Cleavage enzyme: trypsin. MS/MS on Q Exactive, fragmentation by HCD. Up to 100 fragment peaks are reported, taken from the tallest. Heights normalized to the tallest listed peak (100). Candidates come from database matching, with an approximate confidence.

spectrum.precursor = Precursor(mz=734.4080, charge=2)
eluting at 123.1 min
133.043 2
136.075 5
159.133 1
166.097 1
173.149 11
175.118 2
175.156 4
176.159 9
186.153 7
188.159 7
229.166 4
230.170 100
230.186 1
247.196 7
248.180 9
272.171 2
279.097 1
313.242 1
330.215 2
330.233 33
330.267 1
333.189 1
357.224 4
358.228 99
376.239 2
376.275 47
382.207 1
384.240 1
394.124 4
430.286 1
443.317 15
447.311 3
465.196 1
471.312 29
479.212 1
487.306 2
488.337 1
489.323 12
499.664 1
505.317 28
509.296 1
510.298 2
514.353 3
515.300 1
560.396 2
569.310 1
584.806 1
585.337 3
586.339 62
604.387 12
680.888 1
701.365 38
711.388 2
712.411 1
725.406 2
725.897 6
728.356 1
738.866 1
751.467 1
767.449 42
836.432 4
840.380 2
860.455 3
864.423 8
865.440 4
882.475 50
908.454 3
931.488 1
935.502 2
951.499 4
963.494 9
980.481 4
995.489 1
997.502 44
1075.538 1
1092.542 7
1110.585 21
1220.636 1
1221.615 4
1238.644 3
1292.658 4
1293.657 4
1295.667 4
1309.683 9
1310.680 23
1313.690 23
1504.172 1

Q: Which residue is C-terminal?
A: K, that is, lysine.

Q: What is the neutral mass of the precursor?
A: Computed: 1466.801 Da. Method: (m/z − 1.00728) × 2.

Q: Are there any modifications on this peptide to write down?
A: Yes. To be listed: a TMT 6/10/11-plex tag on the N-terminus, deamidation on N3 and a TMT 6/10/11-plex tag on K8.

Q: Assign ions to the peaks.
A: 376.275 -> y1, 505.317 -> y2, 604.387 -> y3, 767.449 -> y4, 882.475 -> y5, 997.502 -> y6, 1110.585 -> y7, 358.228 -> b1, 471.312 -> b2, 586.339 -> b3, 701.365 -> b4, 864.423 -> b5, 963.494 -> b6, 1092.542 -> b7, 487.306 -> y2-H2O, 980.481 -> y6-NH3, 569.310 -> b3-NH3, 330.233 -> a1, 443.317 -> a2, 836.432 -> a5, 935.502 -> a6, 725.406 -> p-H2O^2+, 725.897 -> p-NH3^2+, 279.097 -> int DY, 394.124 -> int N[Deamidated]DY, 136.075 -> Imm-Y, 230.170 -> tag ion

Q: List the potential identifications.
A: [TMT6plex]-QIN[Deamidated]DYVEK[TMT6plex]
Confidence: very strong

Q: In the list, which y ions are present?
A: y1, y2, y3, y4, y5, y6 and y7.

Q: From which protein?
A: Alpha-1-antitrypsin (SERPINA1, P01009), residues 180 to 187.

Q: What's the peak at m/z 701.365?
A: What appears at m/z 701.365 is b4, namely the first 4 residues (QIND), charge 1+.